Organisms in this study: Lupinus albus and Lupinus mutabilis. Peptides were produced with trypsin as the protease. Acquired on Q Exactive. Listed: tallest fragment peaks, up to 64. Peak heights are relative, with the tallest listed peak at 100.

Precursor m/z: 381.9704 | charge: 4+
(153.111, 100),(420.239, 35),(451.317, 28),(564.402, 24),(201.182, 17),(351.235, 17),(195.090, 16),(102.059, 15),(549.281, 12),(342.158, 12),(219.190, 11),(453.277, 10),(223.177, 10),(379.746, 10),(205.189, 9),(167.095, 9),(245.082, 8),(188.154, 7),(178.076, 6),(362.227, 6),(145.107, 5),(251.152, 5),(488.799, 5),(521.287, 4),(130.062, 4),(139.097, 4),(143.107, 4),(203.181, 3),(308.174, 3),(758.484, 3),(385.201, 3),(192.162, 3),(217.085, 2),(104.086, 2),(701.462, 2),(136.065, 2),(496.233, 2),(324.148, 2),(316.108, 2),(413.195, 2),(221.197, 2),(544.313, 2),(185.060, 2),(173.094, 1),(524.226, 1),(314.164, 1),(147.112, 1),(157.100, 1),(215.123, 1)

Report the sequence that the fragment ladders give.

Neutral mass 1523.852 Da (precursor m/z 381.9704, 4+).

y ions, from the C-terminus, starting at water plus a proton (19.018):
y1 451.317: +432.299 = K(+304.21)
y2 564.402: +113.085 = L/I
y3 701.462: +137.060 = H
y4 758.484: +57.022 = G
MH+ exceeds the last y ion by 766.38, corresponding to an unread stretch

b fragments, read from the N-terminus, starting with one proton (1.007):
b1 420.239: +419.232 = D with the terminal +304.21
b2 549.281: +129.042 = E

Between the cleavages of b 549.281 and y 758.484, by the precursor mass: 218.10 = possibly A + F

These steps get as far as [iTRAQ8plex]-DE<gap 218.10>GHLK[iTRAQ8plex], leaving the gaps open. Any L could be I.

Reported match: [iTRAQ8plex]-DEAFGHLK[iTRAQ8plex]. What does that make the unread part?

218.10 = AF (calculated 218.106)
Calculated mass 1523.856 Da; observed 1523.852 Da.

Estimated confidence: 99%
Peak identities: 308.174 (internal-GHL), 342.158 (internal-FGH), 351.235 (y(3)(2+)), 379.746 (y(4)(2+)), 413.195 (internal-AFGH), 420.239 (b(1)), 451.317 (y(1)), 453.277 (y(5)(2+)), 488.799 (y(6)(2+)), 521.287 (a(2)), 544.313 (y(7)-18(2+)), 549.281 (b(2)), 564.402 (y(2)), 701.462 (y(3)), 758.484 (y(4))